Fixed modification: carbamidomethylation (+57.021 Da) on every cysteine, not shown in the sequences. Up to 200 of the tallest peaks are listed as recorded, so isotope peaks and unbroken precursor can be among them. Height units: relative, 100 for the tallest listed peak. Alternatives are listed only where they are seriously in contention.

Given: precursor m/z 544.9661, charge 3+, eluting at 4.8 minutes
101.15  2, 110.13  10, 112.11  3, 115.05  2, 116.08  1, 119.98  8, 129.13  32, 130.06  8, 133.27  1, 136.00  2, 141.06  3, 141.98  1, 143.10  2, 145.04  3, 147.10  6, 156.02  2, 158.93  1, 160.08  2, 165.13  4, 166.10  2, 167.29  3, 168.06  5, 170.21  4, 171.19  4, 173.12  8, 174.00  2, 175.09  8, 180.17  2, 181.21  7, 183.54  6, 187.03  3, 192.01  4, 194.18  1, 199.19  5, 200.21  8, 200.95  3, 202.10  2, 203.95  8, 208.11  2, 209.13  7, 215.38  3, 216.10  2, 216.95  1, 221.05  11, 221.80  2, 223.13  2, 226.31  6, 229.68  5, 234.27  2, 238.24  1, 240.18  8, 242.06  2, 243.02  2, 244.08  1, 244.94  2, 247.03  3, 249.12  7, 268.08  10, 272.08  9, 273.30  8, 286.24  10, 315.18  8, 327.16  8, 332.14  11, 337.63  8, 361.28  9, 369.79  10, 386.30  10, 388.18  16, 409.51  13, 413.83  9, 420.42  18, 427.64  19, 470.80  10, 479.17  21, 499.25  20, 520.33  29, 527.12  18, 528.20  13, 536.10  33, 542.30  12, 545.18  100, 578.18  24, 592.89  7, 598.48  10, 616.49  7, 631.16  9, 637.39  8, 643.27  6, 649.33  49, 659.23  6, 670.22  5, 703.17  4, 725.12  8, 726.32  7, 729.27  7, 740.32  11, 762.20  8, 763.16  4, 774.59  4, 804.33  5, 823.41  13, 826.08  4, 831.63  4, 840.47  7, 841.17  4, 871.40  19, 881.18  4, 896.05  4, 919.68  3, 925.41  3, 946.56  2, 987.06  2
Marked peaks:
147.10 y1
203.95 y2
332.14 y3
479.17 y4
240.18 y4++
649.33 y6
143.10 b2++
542.30 b4
871.40 b7
187.03 y2-NH3
740.32 b6-NH3
129.13 a1 or y1-H2O
427.64 b7-NH3++ or b7-H2O++
578.18 y5 or b10++
119.98 imm. F
Leading candidate: RKEQQSNIAVFQGK
Chance of being right: 99%
Mods: none
Theoretical neutral mass: 1631.8744 Da
Bond coverage: 8 of 13
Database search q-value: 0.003
Observed mass: 1631.876 Da
Residues the ladder does not order: R1-K2, E3-Q4, Q5-N7, A9-V10

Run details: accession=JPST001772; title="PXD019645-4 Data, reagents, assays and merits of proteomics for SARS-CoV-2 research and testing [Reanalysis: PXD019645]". Proteolytic enzyme: trypsin. Data acquired on Orbitrap Fusion Lumos. Fragment m/z values are accurate only to about 0.5.